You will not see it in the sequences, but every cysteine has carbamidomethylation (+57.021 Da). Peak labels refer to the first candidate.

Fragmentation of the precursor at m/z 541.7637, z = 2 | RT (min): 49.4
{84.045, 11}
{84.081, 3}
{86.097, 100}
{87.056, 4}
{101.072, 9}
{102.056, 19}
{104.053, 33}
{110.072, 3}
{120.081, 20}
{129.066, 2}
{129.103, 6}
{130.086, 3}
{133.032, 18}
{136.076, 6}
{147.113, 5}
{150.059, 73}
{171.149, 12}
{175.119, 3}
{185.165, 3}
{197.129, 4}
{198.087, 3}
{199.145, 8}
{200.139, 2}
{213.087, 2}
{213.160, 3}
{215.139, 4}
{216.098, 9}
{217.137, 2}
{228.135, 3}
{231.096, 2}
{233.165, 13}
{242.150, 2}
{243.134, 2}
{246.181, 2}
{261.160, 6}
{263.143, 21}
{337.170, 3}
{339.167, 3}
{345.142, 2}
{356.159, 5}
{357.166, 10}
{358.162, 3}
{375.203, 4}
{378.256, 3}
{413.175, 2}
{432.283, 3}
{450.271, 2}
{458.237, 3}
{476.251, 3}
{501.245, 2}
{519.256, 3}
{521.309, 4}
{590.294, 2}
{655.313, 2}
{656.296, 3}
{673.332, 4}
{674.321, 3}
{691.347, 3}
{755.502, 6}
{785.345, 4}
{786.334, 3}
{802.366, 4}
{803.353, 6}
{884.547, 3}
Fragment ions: 86.097 is imm L/I, 150.059 is y1, 104.053 is imm M, 263.143 is y2, 120.081 is imm F, 102.056 is imm E, 233.165 is a2, 84.045 is imm E-H2O, 216.098 is internal NT, 261.160 is b2, 803.353 is b7-NH3, 215.139 is internal EL-CO, 673.332 is b6-H2O, 375.203 is b3, 87.056 is imm N, 802.366 is b7-H2O, 228.135 is internal LN, 691.347 is b6, 198.087 is internal NT-H2O, 674.321 is b6-NH3, 476.251 is b4, 458.237 is b4-H2O, 231.096 is internal TE, 200.139 is internal LN-CO, 590.294 is b5, 243.134 is internal EL, 345.142 is internal NTE, 213.087 is internal TE-H2O
Best hit: FLNTNTELM
Confidence: very high, 99%
Theoretical neutral mass: 1081.5114 Da
Precursor error: +1.3 ppm
Share of listed intensity explained: 69%
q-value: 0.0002

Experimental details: The sample is from Photorhabdus laumondii. The proteins underwent trypsin digestion. Mass spectrometer used: Q Exactive.